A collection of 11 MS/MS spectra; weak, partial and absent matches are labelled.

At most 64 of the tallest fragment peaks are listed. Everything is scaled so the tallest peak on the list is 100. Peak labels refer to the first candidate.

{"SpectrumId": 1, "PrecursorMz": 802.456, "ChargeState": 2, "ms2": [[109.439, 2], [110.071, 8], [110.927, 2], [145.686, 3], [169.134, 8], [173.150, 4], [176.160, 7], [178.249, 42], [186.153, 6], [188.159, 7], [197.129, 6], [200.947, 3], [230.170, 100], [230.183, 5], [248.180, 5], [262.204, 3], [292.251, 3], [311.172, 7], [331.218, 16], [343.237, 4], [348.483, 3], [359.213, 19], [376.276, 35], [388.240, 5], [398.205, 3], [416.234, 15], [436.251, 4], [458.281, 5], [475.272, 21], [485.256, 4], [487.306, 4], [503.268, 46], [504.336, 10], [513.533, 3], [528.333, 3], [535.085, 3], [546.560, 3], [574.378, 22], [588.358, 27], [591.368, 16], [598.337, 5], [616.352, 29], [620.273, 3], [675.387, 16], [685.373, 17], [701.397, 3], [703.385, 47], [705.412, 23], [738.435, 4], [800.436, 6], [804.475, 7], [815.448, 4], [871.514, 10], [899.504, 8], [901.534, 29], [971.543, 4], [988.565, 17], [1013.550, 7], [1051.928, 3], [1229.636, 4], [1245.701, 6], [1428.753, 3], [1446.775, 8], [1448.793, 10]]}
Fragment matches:
376.276	y1 +K(+229.16)
504.336	y2 +Q
591.368	y3 +S
705.412	y4 +N
804.475	y5 +V
901.534	y6 +P
988.565	y7 +S
1245.701	y10 +GSL
359.213	b1 +(+229.16)-E
416.234	b2 +G
503.268	b3 +S
616.352	b4 +L
703.385	b5 +S
800.436	b6 +P
899.504	b7 +V
1013.550	b8 +N
487.306	y2-NH3
971.543	y7-NH3
485.256	b3-H2O
598.337	b4-H2O
685.373	b5-H2O
331.218	a1
388.240	a2
475.272	a3
588.358	a4
675.387	a5
871.514	a7
169.134	internal PV-CO
197.129	internal PV
311.172	internal PVN
398.205	internal SPVN
230.170	tag ion
Interpretation: (+229.16)-EGSLSPVNSQK(+229.16), 99%

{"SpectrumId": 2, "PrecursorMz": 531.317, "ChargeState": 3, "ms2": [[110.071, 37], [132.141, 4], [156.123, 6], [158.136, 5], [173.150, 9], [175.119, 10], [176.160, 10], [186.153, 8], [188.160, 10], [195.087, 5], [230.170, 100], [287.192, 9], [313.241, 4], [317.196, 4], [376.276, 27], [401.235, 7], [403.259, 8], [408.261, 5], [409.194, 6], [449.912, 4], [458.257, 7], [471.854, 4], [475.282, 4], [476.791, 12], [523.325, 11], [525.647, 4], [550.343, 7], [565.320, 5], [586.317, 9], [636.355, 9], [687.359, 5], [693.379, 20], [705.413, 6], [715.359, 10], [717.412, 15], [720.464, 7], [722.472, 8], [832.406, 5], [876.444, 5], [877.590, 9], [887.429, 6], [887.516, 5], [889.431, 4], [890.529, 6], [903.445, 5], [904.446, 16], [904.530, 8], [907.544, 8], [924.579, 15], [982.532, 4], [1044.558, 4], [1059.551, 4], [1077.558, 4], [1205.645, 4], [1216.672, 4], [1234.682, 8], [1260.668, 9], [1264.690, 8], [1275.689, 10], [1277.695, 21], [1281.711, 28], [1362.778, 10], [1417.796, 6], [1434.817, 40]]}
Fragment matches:
376.276	y1 +K(+229.16)
877.590	y4 +SGK(+229.16)
287.192	b1 +(+229.16)-G
401.235	b2 +N
458.257	b3 +G
586.317	b4 +Q
715.359	b5 +E
1216.672	b8 +SGK(+229.16)
687.359	a5
525.647	precursor-NH3³⁺
230.170	tag ion
Interpretation: (+229.16)-GNGQESGK(+229.16)K(+229.16), 90%

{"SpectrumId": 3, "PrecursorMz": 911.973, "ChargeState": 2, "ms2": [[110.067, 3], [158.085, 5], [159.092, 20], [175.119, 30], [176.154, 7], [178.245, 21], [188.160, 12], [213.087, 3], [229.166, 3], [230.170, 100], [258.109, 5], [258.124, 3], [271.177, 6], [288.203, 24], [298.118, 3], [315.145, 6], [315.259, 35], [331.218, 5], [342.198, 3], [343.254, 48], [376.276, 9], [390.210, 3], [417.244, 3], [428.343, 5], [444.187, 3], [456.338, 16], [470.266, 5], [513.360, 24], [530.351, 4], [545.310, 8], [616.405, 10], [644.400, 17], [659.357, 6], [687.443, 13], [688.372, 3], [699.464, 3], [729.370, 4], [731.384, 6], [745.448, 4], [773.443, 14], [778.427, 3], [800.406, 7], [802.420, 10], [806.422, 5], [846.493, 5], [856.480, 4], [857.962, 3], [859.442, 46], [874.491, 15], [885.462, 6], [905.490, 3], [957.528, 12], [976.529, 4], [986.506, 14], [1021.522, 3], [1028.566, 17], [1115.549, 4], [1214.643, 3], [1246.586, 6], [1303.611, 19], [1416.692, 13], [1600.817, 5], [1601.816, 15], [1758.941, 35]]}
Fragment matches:
175.119	y1 +R
288.203	y2 +I
417.244	y3 +E
545.310	y4 +Q
731.384	y5 +W
802.420	y6 +A
343.254	b1 +(+229.16)-L
456.338	b2 +L
513.360	b3 +G
644.400	b4 +M
773.443	b5 +E
874.491	b6 +T
1021.522	b7 +M(+15.99)
271.177	y2-NH3
885.462	y7-CH4SO
986.506	y8-CH4SO
1115.549	y9-CH4SO
1246.586	y10-CH4SO
1303.611	y11-CH4SO
1416.692	y12-CH4SO
856.480	b6-H2O
957.528	b7-CH4SO
1028.566	b8-CH4SO
1214.643	b9-CH4SO
315.259	a1
428.343	a2
616.405	a4
745.448	a5
846.493	a6
444.187	internal WQE
159.092	immonium W
230.170	tag ion
Interpretation: (+229.16)-LLGMETM(+15.99)AWQEIR, 99%

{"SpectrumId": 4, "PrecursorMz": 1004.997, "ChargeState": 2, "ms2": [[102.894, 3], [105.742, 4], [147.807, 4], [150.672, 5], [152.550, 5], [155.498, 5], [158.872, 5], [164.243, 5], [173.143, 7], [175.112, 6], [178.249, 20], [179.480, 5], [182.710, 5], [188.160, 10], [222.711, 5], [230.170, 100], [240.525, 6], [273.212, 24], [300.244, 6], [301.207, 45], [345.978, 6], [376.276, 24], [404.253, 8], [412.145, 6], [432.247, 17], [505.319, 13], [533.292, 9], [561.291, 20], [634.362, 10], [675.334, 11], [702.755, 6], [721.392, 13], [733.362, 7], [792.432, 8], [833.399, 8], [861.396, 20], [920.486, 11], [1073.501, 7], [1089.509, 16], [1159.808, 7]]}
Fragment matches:
376.276	y1 +K(+229.16)
505.319	y2 +E
634.362	y3 +E
721.392	y4 +S
792.432	y5 +A
920.486	y6 +Q
301.207	b1 +(+229.16)-A
432.247	b2 +M
561.291	b3 +E
675.334	b4 +N
861.396	b6 +GE
1089.509	b8 +ID
273.212	a1
404.253	a2
533.292	a3
833.399	a6
230.170	tag ion
Interpretation: (+229.16)-AMENGEIDQASEEK(+229.16), 99%

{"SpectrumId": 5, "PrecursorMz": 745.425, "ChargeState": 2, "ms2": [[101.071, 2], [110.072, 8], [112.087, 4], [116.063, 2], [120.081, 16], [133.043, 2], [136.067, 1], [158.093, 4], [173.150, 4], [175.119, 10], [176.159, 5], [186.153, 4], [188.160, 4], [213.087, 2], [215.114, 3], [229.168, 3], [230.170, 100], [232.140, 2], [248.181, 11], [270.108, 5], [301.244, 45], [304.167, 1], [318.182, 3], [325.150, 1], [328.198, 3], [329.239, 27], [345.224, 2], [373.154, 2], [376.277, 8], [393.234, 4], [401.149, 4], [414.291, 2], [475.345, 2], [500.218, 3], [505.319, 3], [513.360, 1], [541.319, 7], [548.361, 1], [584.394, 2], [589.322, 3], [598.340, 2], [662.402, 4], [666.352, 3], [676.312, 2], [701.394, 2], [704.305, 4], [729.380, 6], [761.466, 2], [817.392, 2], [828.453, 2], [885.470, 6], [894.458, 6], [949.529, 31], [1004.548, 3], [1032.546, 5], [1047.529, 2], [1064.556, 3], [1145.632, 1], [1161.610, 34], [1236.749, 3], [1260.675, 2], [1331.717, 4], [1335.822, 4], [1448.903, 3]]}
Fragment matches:
175.119	y1 +R
232.140	y2 +G
345.224	y3 +I
662.402	y6 +GFI
761.466	y7 +V
949.529	y9 +GM
1064.556	y10 +D
1161.610	y11 +P
329.239	b1 +(+229.16)-V
541.319	b3 +PD
598.340	b4 +G
729.380	b5 +M
828.453	b6 +V
885.470	b7 +G
1032.546	b8 +F
1145.632	b9 +I
158.093	y1-NH3
215.114	y2-NH3
328.198	y3-NH3
1047.529	y10-NH3
301.244	a1
1004.548	a8
213.087	internal PD
270.108	internal PDG
304.167	internal VGF
318.182	internal GFI
401.149	internal PDGM
500.218	internal PDGMV
112.087	immonium R-NH3
120.081	immonium F
230.170	tag ion
Interpretation: (+229.16)-VPDGMVGFIIGR, 99%

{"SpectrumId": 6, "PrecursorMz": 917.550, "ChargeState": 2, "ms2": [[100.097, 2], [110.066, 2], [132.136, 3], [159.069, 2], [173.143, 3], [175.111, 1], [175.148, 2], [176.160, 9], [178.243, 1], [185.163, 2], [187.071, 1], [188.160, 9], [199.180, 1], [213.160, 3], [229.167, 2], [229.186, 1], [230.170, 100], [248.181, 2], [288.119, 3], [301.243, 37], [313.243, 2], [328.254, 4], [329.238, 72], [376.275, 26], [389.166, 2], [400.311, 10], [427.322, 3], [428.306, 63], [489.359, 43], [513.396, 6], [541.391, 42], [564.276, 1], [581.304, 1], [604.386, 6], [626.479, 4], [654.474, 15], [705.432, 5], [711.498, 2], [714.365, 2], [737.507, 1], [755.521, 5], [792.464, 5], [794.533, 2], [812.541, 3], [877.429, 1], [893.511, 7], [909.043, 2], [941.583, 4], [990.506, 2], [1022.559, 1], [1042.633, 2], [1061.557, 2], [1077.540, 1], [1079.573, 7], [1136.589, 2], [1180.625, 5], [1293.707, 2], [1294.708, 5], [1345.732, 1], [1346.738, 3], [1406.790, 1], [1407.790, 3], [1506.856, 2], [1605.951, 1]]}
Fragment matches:
376.275	y1 +K(+229.16)
489.359	y2 +L
604.386	y3 +D
705.432	y4 +T
792.464	y5 +S
893.511	y6 +T
1022.559	y7 +E
1079.573	y8 +G
1180.625	y9 +T
1293.707	y10 +L
1406.790	y11 +L
329.238	b1 +(+229.16)-V
428.306	b2 +V
541.391	b3 +L
654.474	b4 +L
755.521	b5 +T
812.541	b6 +G
941.583	b7 +E
1042.633	b8 +T
1345.732	b11 +STD
1061.557	y8-H2O
737.507	b5-H2O
794.533	b6-H2O
301.243	a1
400.311	a2
513.396	a3
626.479	a4
909.043	precursor-NH3²⁺
185.163	internal VL-CO
187.071	internal GE
213.160	internal VL
288.119	internal TGE
389.166	internal TGET
230.170	tag ion
Interpretation: (+229.16)-VVLLTGETSTDLK(+229.16), 99%

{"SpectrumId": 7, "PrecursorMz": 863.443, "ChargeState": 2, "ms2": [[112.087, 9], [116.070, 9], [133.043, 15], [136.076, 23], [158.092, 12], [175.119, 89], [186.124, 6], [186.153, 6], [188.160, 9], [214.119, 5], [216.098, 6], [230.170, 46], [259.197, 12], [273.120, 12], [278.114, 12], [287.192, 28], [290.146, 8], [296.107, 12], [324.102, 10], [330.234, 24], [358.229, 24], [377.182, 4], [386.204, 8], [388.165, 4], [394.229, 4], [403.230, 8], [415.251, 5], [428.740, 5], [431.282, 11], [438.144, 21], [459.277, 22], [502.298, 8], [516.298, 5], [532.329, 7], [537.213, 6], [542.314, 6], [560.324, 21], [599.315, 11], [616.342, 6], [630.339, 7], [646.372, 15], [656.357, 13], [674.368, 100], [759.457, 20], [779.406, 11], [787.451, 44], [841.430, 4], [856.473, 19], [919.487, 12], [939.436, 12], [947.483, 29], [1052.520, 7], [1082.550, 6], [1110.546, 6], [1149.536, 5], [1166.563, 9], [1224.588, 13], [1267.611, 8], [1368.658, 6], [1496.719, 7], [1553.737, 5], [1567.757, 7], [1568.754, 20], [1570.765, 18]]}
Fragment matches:
175.119	y1 +R
290.146	y2 +D
403.230	y3 +L
502.298	y4 +V
616.342	y5 +N
779.406	y6 +Y
939.436	y7 +C(+57.02)
1052.520	y8 +I
1166.563	y9 +N
1267.611	y10 +T
1368.658	y11 +T
287.192	b1 +(+229.16)-G
358.229	b2 +A
459.277	b3 +T
560.324	b4 +T
674.368	b5 +N
787.451	b6 +I
947.483	b7 +C(+57.02)
1110.546	b8 +Y
1224.588	b9 +N
158.092	y1-NH3
273.120	y2-NH3
386.204	y3-NH3
599.315	y5-NH3
1149.536	y9-NH3
542.314	b4-H2O
656.357	b5-H2O
259.197	a1
330.234	a2
431.282	a3
532.329	a4
646.372	a5
759.457	a6
919.487	a7
1082.550	a8
186.124	internal NV-CO
214.119	internal NV
216.098	internal TN
278.114	internal YN
296.107	internal C(+57.02)Y-CO
324.102	internal C(+57.02)Y
377.182	internal YNV
388.165	internal NIC(+57.02)
438.144	internal C(+57.02)YN
537.213	internal C(+57.02)YNV
112.087	immonium R-NH3
133.043	immonium C(cam)
136.076	immonium Y
230.170	tag ion
Interpretation: (+229.16)-GATTNIC(+57.02)YNVLDR, 99%

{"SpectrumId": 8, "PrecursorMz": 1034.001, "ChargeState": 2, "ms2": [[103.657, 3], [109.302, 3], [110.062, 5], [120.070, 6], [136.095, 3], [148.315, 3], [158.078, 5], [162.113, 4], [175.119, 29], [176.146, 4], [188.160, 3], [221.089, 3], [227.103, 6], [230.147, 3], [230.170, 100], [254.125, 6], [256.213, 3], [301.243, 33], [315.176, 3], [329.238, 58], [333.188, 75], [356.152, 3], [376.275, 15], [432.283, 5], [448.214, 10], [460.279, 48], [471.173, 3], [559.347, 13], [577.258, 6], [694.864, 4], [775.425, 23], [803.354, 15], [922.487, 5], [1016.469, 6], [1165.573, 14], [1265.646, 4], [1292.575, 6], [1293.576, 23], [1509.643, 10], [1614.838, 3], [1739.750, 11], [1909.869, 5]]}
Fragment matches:
175.119	y1 +R
333.188	y3 +GT
448.214	y4 +D
577.258	y5 +E
803.354	y7 +PE
1016.469	y9 +NV
1292.575	y11 +FE
329.238	b1 +(+229.16)-V
460.279	b2 +M
559.347	b3 +V
775.425	b5 +TD
922.487	b6 +F
1165.573	b8 +EN
315.176	y3-H2O
301.243	a1
432.283	a2
227.103	internal PE
471.173	internal PEED
230.170	tag ion
Interpretation: (+229.16)-VMVTDFENVPEEDGTR, 99%

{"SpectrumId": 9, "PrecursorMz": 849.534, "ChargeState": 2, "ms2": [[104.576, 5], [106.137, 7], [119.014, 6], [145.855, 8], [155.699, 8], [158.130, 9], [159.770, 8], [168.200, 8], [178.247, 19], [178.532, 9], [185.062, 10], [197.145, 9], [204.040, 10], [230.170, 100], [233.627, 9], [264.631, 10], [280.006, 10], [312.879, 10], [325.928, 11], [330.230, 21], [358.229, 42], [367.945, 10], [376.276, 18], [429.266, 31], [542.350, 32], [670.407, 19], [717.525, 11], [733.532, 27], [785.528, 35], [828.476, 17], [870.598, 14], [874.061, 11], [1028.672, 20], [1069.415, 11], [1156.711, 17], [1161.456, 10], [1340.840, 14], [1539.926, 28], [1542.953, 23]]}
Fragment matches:
376.276	y1 +K(+229.16)
733.532	y2 +K(+229.16)
870.598	y3 +H
1028.672	y5 +AS
1156.711	y6 +Q
1340.840	y8 +AI
358.229	b1 +(+229.16)-Q
429.266	b2 +A
542.350	b3 +I
670.407	b4 +Q
828.476	b6 +AS
330.230	a1
230.170	tag ion
Interpretation: (+229.16)-QAIQASHK(+229.16)K(+229.16), 99%

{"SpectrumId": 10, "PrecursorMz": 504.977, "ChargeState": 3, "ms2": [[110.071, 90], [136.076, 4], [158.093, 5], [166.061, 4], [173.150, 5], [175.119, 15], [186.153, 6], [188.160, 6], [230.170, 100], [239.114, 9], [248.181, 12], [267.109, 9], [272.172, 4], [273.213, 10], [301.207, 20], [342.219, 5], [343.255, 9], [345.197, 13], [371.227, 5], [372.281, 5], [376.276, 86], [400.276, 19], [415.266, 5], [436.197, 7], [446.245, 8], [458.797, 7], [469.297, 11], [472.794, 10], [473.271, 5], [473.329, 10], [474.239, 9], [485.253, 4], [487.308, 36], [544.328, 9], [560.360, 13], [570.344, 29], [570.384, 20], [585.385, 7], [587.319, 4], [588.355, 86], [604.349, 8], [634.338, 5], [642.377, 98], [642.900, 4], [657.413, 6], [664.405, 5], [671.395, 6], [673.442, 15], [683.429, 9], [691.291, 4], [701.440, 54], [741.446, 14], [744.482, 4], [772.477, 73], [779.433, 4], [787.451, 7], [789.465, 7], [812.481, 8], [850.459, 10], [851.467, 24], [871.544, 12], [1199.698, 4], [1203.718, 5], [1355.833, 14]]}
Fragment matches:
376.276	y1 +K(+229.16)
642.377	y3 +HE
741.446	y4 +V
371.227	y4²⁺
812.481	y5 +A
301.207	b1 +(+229.16)-A
400.276	b2 +V
487.308	b3 +S
588.355	b4 +T
701.440	b5 +I
772.477	b6 +A
871.544	b7 +V
469.297	b3-H2O
570.344	b4-H2O
683.429	b5-H2O
273.213	a1
372.281	a2
560.360	a4
673.442	a5
744.482	a6
239.114	internal HE-CO
267.109	internal HE
110.071	immonium H
230.170	tag ion
Interpretation: (+229.16)-AVSTIAVHEK(+229.16), 99%

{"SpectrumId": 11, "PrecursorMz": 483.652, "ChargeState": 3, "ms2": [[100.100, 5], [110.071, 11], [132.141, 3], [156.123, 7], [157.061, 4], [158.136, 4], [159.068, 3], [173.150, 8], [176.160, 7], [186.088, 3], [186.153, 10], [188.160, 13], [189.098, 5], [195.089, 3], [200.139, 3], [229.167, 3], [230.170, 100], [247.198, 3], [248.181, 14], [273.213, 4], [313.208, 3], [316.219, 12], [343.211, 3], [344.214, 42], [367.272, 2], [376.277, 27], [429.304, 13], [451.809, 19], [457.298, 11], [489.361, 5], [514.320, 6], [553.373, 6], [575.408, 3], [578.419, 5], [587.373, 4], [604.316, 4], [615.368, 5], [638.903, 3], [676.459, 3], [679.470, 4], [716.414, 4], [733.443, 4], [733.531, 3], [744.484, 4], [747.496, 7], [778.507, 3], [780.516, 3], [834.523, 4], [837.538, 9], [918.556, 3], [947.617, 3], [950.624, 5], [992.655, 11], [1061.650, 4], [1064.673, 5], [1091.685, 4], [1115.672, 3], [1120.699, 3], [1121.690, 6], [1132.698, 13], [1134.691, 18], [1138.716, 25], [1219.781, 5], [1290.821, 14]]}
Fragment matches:
376.277	y1 +K(+229.16)
733.531	y2 +K(+229.16)
367.272	y2²⁺
992.655	y5 +GTT
553.373	y6²⁺ +I
344.214	b1 +(+229.16)-N
457.298	b2 +I
514.320	b3 +G
615.368	b4 +T
716.414	b5 +T
316.219	a1
429.304	a2
587.373	a4
230.170	tag ion
Interpretation: (+229.16)-NIGTTK(+229.16)K(+229.16), 70%; or (+229.16)-NLGTTK(+229.16)K(+229.16), 25%
These differ only by I and L, which have the same mass.

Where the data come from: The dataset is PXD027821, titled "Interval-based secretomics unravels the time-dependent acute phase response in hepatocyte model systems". The sample under study is from Homo sapiens. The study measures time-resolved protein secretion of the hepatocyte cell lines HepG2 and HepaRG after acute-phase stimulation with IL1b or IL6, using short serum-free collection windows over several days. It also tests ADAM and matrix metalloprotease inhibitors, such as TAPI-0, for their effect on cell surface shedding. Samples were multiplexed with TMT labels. Secretomes dried, processed by SP3, digested with trypsin/LysC, TMT-labelled, pooled, high-pH reversed-phase fractionated into 8 fractions; nanoLC C18 50 cm, DDA on Q Exactive Plus or Orbitrap Fusion Lumos. Protein digestion was performed with trypsin.